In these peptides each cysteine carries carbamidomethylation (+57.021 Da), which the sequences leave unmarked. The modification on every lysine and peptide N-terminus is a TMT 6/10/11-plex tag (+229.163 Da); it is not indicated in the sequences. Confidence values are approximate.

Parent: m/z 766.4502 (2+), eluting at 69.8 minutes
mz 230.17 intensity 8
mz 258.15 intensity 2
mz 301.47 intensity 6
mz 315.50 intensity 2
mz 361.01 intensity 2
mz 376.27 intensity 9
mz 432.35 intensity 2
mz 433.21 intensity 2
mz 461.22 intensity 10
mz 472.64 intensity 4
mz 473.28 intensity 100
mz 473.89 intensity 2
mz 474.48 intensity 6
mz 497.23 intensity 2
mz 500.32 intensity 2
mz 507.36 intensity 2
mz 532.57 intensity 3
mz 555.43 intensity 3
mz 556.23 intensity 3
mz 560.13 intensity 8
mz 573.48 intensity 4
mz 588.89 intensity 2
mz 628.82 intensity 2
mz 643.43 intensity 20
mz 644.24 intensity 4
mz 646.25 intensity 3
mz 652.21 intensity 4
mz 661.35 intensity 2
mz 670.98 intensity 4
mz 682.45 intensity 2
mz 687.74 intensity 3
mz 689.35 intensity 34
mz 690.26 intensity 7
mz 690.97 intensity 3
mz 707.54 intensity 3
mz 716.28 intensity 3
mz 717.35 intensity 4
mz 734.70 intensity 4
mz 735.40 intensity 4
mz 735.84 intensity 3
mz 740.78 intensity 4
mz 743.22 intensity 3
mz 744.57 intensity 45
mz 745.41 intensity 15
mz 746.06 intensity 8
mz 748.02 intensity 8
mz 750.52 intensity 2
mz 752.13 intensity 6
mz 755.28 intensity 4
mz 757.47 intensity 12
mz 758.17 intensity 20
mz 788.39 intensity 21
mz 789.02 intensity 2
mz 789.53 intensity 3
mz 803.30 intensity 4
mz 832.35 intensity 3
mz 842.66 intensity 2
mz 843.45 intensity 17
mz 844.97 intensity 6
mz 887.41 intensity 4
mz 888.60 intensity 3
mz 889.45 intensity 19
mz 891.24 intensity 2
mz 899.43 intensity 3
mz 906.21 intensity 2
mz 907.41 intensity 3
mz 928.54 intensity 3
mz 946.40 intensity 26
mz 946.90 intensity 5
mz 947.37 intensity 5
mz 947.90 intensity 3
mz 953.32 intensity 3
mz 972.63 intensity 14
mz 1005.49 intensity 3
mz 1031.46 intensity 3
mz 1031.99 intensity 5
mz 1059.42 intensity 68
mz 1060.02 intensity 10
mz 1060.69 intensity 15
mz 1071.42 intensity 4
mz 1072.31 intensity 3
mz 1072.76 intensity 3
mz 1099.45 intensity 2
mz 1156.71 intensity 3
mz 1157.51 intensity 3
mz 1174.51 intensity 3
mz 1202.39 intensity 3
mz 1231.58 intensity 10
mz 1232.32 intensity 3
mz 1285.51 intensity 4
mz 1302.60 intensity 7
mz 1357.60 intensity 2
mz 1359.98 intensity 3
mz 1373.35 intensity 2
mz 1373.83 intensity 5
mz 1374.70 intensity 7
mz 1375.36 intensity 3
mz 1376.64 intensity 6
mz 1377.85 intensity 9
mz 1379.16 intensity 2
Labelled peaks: y1+ = 376.27, a2+ = 433.21, b2+ = 461.22, y2+ = 473.28, y4+ = 643.43, y4+ M+1 = 644.24, a4+ = 661.35, b4+ = 689.35, b4+ M+1 = 690.26, y5+ = 744.57, y5+ M+1 = 745.41, p-H2O++ = 757.47, b5+ = 788.39, y6+ = 843.45, b6+ = 889.45, b7-H2O+ = 928.54, b7+ = 946.40, y7+ = 972.63, b8+ = 1059.42, b9+ = 1156.71, y9+ = 1231.58
Likeliest peptide: ACVEVTGLPK
Assignment confidence: 99%
Modifications: only the fixed ones
Formula: C62[13C]8H120N14[15N]2O19S
Monoisotopic mass: 1530.8845 Da
Source protein: Reactive intermediate/imine deaminase (PCC_0919, B1X5V9)
Residues: 112-121
Order taken from the database: none

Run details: Origin (species): Paulinella chromatophora. Recorded for this sample: material: cells; channels: 10 differential centrifugation fractions plus whole cell lysate. The peptides result from digestion with trypsin. Note that the data were acquired on Orbitrap Fusion Lumos with CID fragmentation. Expect fragment mass errors of up to 0.5 m/z.